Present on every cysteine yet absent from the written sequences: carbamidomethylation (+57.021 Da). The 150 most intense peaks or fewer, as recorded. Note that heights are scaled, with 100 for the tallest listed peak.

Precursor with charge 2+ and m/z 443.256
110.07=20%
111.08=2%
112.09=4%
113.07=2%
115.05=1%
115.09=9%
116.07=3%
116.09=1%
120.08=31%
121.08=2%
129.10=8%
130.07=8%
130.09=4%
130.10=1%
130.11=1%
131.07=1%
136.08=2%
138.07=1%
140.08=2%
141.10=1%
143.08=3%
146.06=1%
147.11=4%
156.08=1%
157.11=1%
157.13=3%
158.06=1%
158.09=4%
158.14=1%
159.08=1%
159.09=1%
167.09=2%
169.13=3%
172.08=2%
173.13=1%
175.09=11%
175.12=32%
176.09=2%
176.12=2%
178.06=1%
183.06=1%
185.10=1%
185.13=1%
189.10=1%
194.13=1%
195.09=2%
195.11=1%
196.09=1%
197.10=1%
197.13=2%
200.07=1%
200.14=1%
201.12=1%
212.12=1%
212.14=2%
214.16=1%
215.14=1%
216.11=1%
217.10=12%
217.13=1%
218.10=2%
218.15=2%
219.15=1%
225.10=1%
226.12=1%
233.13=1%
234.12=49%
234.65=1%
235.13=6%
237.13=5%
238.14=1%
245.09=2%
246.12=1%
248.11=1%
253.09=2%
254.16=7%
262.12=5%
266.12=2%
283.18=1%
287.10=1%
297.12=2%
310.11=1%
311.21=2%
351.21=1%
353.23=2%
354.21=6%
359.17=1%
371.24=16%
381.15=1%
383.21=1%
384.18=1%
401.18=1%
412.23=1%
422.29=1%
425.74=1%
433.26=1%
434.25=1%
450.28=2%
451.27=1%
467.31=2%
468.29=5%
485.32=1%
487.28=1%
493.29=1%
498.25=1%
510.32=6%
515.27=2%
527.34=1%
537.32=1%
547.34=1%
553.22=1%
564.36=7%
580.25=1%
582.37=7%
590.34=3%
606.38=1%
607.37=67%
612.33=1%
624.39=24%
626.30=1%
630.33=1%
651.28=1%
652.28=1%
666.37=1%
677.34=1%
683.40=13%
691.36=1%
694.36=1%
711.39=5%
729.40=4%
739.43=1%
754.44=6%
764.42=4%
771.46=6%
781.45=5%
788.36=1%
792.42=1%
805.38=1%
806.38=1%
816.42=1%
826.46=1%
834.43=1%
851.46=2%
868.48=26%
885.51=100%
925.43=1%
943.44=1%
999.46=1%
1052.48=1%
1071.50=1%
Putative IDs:
#1 NFPRPVR: good, 95%
Chemical formula: C40H64N14O9; Calculated mass: 884.4981 Da; Intensity explained: 63%; Residues whose order the peaks leave open: none
Fragment matches:
y1 175.12
y3 371.24
y4 527.34
y5 624.39
y6 771.46
b2 262.12
b3 359.17
b4 515.27
b5 612.33
b6 711.39
y1-H2O 157.11
y1-NH3 158.09
y3-H2O 353.23
y3-NH3 354.21
y4-NH3 510.32
y5-NH3 607.37
y6-NH3 754.44
b2-NH3 245.09
b4-NH3 498.25
b6-NH3 694.36
a2 234.12
a4 487.28
a6 683.40
precursor-H2O^2+ 434.25
precursor 885.51
int. PV-CO 169.13
int. PV 197.13
int. PR 254.16
int. PRP 351.21
int. PRPV 450.28
immonium R-NH3 112.09
immonium F 120.08
immonium F M+1 121.08
y1 M+1 176.12
a2 M+1 235.13

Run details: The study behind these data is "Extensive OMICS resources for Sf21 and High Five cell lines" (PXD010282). Species listed for the study: Spodoptera frugiperda and Trichoplusia ni. The protease used was trypsin. Peaks come from MaxQuant's processed lists, in which most multiply charged fragments are given as 1+.